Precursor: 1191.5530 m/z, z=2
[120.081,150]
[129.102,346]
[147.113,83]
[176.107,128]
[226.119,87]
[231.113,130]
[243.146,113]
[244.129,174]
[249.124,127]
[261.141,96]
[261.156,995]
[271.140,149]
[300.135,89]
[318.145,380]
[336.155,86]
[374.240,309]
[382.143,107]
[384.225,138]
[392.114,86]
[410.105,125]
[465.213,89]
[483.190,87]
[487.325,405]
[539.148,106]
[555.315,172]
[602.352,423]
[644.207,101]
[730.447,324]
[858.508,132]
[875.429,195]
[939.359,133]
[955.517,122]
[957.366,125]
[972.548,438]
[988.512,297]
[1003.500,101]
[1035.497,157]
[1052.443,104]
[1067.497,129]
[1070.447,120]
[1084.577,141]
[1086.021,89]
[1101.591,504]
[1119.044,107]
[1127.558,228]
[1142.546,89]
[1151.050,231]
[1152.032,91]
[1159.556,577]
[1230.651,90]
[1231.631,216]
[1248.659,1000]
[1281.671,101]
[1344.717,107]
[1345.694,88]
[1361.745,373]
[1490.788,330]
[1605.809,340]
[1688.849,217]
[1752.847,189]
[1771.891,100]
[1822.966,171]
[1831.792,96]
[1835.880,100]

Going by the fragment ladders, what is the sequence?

The precursor at m/z 1191.5530, charge 2+, has a neutral mass of 2381.091 Da.

y-ion series, C-terminus onward, starting at 19.018 (water plus a proton):
y1 147.113: +128.095 = K
y2 261.156: +114.043 = N
y3 374.240: +113.084 = L/I
y4 487.325: +113.085 = L/I
y5 602.352: +115.027 = D
y6 730.447: +128.095 = K
y7 858.508: +128.061 = Q
y8 972.548: +114.040 = N
y9 1101.591: +129.043 = E
y10 1248.659: +147.068 = F
y11 1361.745: +113.086 = L/I
y12 1490.788: +129.043 = E
y13 1605.809: +115.021 = D
y14 1752.847: +147.038 = M(+15.99)
Remaining mass between the last y ion and MH+: 629.25 = residues not identified by this step

b ladder, starting at 1.007 for a proton, read from the N-terminus:
b2 249.124: +248.117 = a gap that could be F + T
b3 336.155: +87.031 = S

The complement of y 1752.847 lies 294.10 from b 336.155: a gap that could be F + M(+15.99), or M + Y

Combined: {248.117}S{294.10}M(ox)DELFENQKDLLNK. These steps give only the mass of each gap. Mass does not tell L from I, so L stands for either.

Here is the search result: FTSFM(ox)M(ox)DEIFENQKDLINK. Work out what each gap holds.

The gap of 248.117 is FT, calculated 248.116.
The gap of 294.10 is FM(ox), calculated 294.104.
Calculated mass 2381.092 Da; observed 2381.091 Da.

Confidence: 0.99
Ions assigned:
* 147.113 = y1
* 261.156 = y2
* 374.240 = y3
* 487.325 = y4
* 602.352 = y5
* 730.447 = y6
* 858.508 = y7
* 972.548 = y8
* 1101.591 = y9
* 1248.659 = y10
* 1361.745 = y11
* 1490.788 = y12
* 1605.809 = y13
* 1752.847 = y14
* 1067.497 = y17++
* 249.124 = b2
* 336.155 = b3
* 129.102 = y1-H2O
* 243.146 = y2-H2O
* 244.129 = y2-NH3
* 955.517 = y8-NH3
* 1230.651 = y10-H2O
* 1231.631 = y10-NH3
* 1344.717 = y11-NH3
* 1688.849 = y14-CH4SO
* 1835.880 = y15-CH4SO
* 1035.497 = y17-CH4SO++
* 231.113 = b2-H2O
* 318.145 = b3-H2O
* 465.213 = b4-H2O
* 957.366 = b8-CH4SO
* 1070.447 = b9-CH4SO
* 1831.792 = b15-CH4SO
* 1159.556 = parent-CH4SO++
* 382.143 = SFM(ox) internal
* 392.114 = M(ox)DE internal
* 410.105 = M(ox)M(ox)D internal
* 483.190 = TSFM(ox) internal
* 539.148 = M(ox)M(ox)DE internal
* 120.081 = immonium F